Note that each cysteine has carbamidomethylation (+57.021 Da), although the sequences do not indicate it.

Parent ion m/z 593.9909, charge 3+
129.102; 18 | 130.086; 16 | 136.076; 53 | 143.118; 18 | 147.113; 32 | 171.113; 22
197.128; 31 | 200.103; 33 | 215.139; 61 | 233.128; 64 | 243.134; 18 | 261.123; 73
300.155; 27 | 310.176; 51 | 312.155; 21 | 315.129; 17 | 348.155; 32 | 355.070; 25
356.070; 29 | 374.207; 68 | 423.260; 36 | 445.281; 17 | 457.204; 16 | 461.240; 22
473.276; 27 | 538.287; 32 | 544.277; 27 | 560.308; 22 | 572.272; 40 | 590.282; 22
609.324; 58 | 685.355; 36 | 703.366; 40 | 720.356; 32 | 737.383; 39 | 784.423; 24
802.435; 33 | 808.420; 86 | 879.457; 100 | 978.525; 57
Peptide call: ELSPYLVVAAQADLYK
Confidence: 0.99
Modifications: none; Formula: C83H130N18O25; Backbone bonds with an ion: 12 of 15; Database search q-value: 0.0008; From protein: Trk system potassium uptake protein TrkA (trkA, B5Y9D8); Protein's organism: Coprothermobacter proteolyticus
Ions assigned: 129.102 (y1-H2O); 130.086 (y1-NH3); 136.076 (immonium Y); 143.118 (int(VA-CO)); 147.113 (y1); 171.113 (int(VA)); 200.103 (int(AQ)); 215.139 (a2); 233.128 (int(PY-CO)); 243.134 (b2); 261.123 (int(PY)); 300.155 (int(ADL)); 310.176 (y2); 312.155 (b3-H2O); 315.129 (int(QAD)); 348.155 (int(SPY)); 374.207 (int(PYL)); 423.260 (y3); 461.240 (int(LSPY)); 473.276 (int(PYLV)); 538.287 (y4); 572.272 (b5-H2O); 590.282 (b5); 609.324 (y5); 685.355 (b6-H2O); 703.366 (b6); 720.356 (y6-NH3); 737.383 (y6); 784.423 (b7-H2O); 802.435 (b7); 808.420 (y7); 879.457 (y8); 978.525 (y9)

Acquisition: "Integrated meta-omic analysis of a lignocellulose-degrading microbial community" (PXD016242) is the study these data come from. Conditions of this sample: organism: SEM1b microbial consortium (Ruminiclostridium thermocellum, Coprothermobacter proteolyticus, Methanothermobacter thermautotrophicus and others); material: cells from culture; medium: spruce cellulose medium; time: 13 h. The digestion used trypsin. Peptides were fragmented with HCD and the spectra were recorded on Q Exactive.